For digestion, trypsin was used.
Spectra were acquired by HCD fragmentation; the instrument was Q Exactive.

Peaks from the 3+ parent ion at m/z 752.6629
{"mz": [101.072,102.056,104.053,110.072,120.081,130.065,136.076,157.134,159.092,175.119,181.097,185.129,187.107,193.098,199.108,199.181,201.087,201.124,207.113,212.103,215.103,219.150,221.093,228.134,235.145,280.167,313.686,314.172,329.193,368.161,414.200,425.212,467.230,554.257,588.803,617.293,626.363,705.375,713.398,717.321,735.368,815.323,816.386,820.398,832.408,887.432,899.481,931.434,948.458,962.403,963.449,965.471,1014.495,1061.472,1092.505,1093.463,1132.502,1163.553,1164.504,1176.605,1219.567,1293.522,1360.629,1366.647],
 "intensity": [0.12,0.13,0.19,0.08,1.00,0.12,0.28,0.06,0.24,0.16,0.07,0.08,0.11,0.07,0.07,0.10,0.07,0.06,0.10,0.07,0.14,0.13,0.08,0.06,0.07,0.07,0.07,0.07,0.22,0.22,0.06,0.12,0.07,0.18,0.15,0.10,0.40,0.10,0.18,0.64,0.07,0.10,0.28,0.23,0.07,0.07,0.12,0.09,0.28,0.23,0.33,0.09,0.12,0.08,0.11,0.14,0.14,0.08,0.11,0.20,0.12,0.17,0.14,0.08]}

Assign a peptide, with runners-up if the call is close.
SFEAGHDAFMAEFVYEYSR
Assignment confidence: very high

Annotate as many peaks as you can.
immonium E (102.06), immonium M (104.05), immonium H (110.07), immonium F (120.08), immonium Y (136.08), y1 (175.12), internal EA (201.09), a2 (207.11), y3 (425.21), y4 (554.26), y5 (717.32), b8 (815.32), y6 (816.39), b9 (962.40), y7 (963.45), y8 (1092.51), y9 (1163.55), b12 (1293.52)
Further peaks fit a co-eluting peptide: GYFVQPTVFGDVQDNMTIAR (3+), giving b2 (221.09), b3 (368.16), b4 (467.23), y6 (705.38), y7 (820.40), y8 (948.46), y11 (1219.57), y12 (1366.65)